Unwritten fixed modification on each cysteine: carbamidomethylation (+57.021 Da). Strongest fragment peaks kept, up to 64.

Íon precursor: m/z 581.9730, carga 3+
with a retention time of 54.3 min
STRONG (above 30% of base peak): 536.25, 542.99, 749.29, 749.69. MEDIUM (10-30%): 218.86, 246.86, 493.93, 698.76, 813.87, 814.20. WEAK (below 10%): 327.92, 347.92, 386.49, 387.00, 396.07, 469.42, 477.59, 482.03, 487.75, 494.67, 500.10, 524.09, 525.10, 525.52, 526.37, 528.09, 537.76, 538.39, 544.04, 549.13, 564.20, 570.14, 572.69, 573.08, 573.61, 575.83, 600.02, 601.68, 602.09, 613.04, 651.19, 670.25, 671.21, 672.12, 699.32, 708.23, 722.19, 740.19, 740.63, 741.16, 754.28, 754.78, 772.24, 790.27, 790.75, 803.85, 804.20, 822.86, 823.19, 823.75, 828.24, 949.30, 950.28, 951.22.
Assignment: VFTGNRPSITFVYDK (99%)
Mods: none | Formula: C81H122N20O23 | Theoretical neutral mass: 1742.8992 Da | Precursor mass error: -1.1 ppm | Matched intensity: 42% | Cleavages seen: 6 of 14 | Observed mass: 1742.897 Da
Matched peaks: 218.86 (a2+ or y5-NH3+++), 246.86 (b2+), 493.93 (y13-H2O+++), 524.09 (y4+), 542.99 (y14-H2O+++), 670.25 (y11++), 671.21 (y5+), 672.12 (y5+ isotope), 698.76 (y12++), 749.29 (y13++), 813.87 (y14-H2O++), 823.19 (y14++)

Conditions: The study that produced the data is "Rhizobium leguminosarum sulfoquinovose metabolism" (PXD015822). The sample originates from Rhizobium cf. leguminosarum. Whole-cell lysates in SDS buffer, acetone precipitation, urea/thiourea resuspension, TCEP reduction, chloroacetamide alkylation, overnight trypsin digestion, C18 StageTip cleanup; label-free DDA on LTQ Orbitrap Elite. Experimental condition: material: whole cell lysate; treatment: sulfoquinovose. Protein digestion was performed with trypsin. Fragmentation by CID; spectra measured on LTQ Orbitrap Elite. The fragment scans are low resolution (about ±0.5 m/z).